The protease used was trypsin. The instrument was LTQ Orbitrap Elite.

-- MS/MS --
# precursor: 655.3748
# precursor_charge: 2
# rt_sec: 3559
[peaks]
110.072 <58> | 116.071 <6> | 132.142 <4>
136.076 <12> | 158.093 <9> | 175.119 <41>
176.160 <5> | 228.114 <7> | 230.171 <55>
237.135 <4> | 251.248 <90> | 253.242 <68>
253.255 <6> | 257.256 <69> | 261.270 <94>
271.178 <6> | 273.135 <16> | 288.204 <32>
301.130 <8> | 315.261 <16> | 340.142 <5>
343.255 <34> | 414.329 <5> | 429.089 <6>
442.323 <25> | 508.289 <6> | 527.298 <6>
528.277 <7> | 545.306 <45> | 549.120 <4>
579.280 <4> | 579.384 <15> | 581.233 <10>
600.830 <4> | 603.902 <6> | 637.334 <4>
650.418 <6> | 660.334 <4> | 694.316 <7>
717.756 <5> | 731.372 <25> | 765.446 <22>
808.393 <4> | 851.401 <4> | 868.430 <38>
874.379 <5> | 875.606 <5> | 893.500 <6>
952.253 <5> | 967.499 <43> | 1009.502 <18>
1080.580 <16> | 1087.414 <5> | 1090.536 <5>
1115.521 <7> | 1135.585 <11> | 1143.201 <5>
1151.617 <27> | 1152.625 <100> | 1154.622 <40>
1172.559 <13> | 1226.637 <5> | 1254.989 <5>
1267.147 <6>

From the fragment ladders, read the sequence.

The 2+ precursor at m/z 655.3748 corresponds to a neutral mass of 1308.735 Da.

In the y series, reading runs from the C-terminus and begins at water plus a proton (19.018):
y1 175.119: +156.101 = R
y2 288.204: +113.085 = L/I
y4 545.306: +257.102 = a mass that would fit A + W, or C(+57.02) + P, or E + Q
y5 660.334: +115.028 = D
y6 731.372: +71.038 = A
y7 868.430: +137.058 = H
y8 967.499: +99.069 = V
MH+ - last y ion: 342.24 = L/I with the terminal +229.16

b series, N-terminal end first, starting from the mass of a proton (1.007):
b1 343.255: +342.248 = L/I with the terminal +229.16
b2 442.323: +99.068 = V
b3 579.384: +137.061 = H
b4 650.418: +71.034 = A
b5 765.446: +115.028 = D
b6 893.500: +128.054 = Q
What remains between the final b ion and the whole peptide (MH+, less water)? 398.23 = an unresolved gap

The complement of y 288.204 lies 129.05 from b 893.500: E

We match the spectrum to [+229.1629]-LVHADQEIR, calculated mass 1308.735 Da. The masses do not tell L from I, so that choice is not read from the ladders.

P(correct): 99%
Marked peaks: 110.072 imm. H, 230.171 cleaved tag, 545.306 y4, 967.499 y8, 175.119 y1, 868.430 y7, 343.255 b1, 288.204 y2, 731.372 y6, 442.323 b2, 765.446 b5, 315.261 a1, 579.384 b3, 158.093 y1-NH3, 528.277 y4-NH3, 527.298 y4-H2O, 893.500 b6, 271.178 y2-NH3, 650.418 b4, 414.329 a2, 851.401 y7-NH3, 660.334 y5